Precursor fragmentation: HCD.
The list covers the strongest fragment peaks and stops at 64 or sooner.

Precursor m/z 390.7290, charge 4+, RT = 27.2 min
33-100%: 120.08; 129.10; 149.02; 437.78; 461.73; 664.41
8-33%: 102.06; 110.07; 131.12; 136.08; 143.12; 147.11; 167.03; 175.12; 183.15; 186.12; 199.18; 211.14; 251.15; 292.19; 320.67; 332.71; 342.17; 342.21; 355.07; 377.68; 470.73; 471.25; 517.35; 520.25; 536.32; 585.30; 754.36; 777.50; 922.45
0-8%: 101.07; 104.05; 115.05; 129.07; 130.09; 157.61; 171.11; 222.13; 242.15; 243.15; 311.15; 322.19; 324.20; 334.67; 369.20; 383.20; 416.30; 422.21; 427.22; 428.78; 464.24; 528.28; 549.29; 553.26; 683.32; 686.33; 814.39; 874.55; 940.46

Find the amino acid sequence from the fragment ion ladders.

Precursor m/z = 390.7290, charge = 4+, neutral mass = 1558.887 Da.

The y-ion series, read from the C-terminus, with a start of 19.018 (water plus a proton):
y1 147.11: +128.09 = K
y3 416.30: +269.19 = maybe L/I + R; order not shown
y4 517.35: +101.05 = T
y5 664.41: +147.06 = F
y6 777.50: +113.09 = L/I
y7 874.55: +97.05 = P
Step from the last y ion to MH+: 685.34 = unidentified residues

For the b series, read from the N-terminus and start from a proton (1.007):
b? 115.05: +114.04 = a gap consistent with N, or G + G
b? 243.15: +128.10 = K
b? 342.21: +99.06 = V
b? 471.25: +129.04 = E
b? 528.28: +57.03 = G
b? 585.30: +57.02 = G

The complement of y 874.55 lies 101.05 from b 585.30: T

Together the steps give [114.04 Da]KVEGGTPLFT[269.19 Da]K, with each open stretch written as its mass. L stands for leucine or isoleucine, which have the same mass.

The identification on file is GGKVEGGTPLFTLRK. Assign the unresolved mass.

114.04 Da is GG, whose residues add up to 114.043.
269.19 Da is LR, whose residues add up to 269.185.
Its calculated mass is 1558.883 Da, and the precursor gives 1558.887.

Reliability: confident, 99%
Fragment ions: 147.11 [y1], 416.30 [y3], 517.35 [y4], 664.41 [y5], 332.71 [y5^2+], 777.50 [y6], 874.55 [y7], 437.78 [y7^2+], 292.19 [y7^3+], 115.05 [b2], 243.15 [b3], 342.21 [b4], 471.25 [b5], 528.28 [b6], 585.30 [b7], 129.10 [y1-H2O], 130.09 [y1-NH3], 428.78 [y7-H2O^2+], 536.32 [y10-H2O^2+], 324.20 [b4-H2O], 334.67 [b8-H2O^2+], 383.20 [b9-H2O^2+], 102.06 [imm(E)], 120.08 [imm(F)]